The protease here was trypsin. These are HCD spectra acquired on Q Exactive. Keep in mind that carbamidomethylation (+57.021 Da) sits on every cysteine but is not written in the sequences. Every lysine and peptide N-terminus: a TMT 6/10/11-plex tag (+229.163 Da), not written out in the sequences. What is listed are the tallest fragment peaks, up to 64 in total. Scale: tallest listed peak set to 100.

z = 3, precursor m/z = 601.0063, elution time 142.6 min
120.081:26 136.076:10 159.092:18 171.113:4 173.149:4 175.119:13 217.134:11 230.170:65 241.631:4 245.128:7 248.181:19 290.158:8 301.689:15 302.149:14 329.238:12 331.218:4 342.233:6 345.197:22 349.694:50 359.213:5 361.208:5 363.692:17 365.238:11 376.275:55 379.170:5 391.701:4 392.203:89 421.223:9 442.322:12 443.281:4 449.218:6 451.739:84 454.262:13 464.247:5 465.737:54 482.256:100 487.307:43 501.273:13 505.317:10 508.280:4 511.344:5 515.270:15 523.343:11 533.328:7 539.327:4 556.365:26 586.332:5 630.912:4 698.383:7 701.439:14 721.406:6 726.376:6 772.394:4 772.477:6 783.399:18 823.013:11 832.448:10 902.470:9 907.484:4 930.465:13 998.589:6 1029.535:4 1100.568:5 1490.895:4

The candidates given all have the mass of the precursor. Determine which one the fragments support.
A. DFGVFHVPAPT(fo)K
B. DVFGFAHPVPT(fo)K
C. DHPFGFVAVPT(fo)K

C fits best. How many b and y ions match? 4 for A, 6 for B and 18 for C.

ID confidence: 0.90
Annotation: 376.275 -> y1; 505.317 -> y2; 301.689 -> y3(2+); 701.439 -> y4; 772.477 -> y5; 345.197 -> b1; 482.256 -> b2; 241.631 -> b2(2+); 290.158 -> b3(2+); 726.376 -> b4; 363.692 -> b4(2+); 783.399 -> b5; 392.203 -> b5(2+); 930.465 -> b6; 465.737 -> b6(2+); 1029.535 -> b7; 515.270 -> b7(2+); 1100.568 -> b8; 487.307 -> y2-18; 464.247 -> b2-18; 454.262 -> a2; 698.383 -> a4; 902.470 -> a6; 171.113 -> internal VA; 217.134 -> internal PF-28; 245.128 -> internal PF; 302.149 -> internal PFG; 449.218 -> internal PFGF; 120.081 -> imm(F); 230.170 -> whole tag